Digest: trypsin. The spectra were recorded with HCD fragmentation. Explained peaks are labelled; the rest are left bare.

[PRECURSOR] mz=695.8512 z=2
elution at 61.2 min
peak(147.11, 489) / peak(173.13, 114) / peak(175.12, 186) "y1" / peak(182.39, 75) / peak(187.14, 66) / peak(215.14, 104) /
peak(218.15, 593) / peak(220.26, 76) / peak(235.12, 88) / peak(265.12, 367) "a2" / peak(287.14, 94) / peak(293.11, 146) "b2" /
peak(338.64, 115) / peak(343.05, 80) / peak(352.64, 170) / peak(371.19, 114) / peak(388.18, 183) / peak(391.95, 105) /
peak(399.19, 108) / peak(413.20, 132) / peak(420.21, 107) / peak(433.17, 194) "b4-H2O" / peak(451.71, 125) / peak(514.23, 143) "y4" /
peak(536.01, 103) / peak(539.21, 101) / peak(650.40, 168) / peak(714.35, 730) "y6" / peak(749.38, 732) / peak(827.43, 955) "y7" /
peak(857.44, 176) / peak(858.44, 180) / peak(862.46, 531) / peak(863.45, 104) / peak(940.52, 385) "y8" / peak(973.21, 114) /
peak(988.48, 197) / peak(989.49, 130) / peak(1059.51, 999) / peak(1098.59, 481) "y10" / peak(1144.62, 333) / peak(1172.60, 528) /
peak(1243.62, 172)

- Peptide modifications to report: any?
  No, none.

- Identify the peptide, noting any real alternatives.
  YEGTIITVSHDR [99%]

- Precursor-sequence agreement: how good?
  Referenced to the computed m/z of 695.8517, the error is -0.7 ppm.

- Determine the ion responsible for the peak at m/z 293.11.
  m/z 293.11 is due to b2, that is, the first 2 residues (YE), charge 1+.